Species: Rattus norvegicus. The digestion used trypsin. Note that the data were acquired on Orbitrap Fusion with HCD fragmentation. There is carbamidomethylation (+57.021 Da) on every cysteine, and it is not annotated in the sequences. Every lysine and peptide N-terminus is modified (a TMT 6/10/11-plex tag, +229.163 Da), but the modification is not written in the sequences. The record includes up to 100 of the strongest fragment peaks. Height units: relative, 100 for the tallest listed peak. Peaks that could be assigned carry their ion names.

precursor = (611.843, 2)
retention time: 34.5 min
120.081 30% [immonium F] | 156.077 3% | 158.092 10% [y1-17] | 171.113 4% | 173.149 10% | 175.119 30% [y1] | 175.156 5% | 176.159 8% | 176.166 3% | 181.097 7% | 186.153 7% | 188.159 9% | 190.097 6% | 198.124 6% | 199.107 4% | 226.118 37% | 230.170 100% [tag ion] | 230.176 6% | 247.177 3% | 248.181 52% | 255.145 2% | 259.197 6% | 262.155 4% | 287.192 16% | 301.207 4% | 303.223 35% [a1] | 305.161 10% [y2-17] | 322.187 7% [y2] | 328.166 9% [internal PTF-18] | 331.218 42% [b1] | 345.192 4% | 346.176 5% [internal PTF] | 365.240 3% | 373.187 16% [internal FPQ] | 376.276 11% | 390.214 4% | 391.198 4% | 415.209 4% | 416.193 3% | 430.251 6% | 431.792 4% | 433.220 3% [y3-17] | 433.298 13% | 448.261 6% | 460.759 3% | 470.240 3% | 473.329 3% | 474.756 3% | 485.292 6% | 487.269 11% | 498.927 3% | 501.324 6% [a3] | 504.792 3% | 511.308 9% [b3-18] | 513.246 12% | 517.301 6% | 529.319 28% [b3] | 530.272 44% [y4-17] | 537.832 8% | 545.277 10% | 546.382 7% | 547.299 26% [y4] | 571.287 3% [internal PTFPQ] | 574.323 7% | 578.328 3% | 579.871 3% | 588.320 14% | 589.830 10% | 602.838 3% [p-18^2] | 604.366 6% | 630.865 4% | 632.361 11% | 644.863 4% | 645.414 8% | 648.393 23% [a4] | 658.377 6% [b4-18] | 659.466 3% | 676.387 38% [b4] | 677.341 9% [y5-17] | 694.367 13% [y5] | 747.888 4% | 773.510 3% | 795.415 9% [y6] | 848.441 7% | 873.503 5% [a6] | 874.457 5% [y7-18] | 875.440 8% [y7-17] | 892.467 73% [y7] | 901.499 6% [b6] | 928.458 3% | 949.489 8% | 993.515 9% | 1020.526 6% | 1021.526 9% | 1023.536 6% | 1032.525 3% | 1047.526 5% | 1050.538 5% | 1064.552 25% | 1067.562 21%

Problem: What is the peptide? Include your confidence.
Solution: TPTFPQFR (very high, 99%)

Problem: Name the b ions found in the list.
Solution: b1, b3, b4 and b6.

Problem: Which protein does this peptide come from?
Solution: WD repeat domain 13 (Wdr13, G3V6Q3), residues 20 to 27; it is shared, with other genes numbering 1.

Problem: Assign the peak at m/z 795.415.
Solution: The ion y6 gives the peak at m/z 795.415; it corresponds to the last 6 residues (TFPQFR), charge 1+.

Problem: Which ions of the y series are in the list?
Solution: y1, y2, y4, y5, y6 and y7.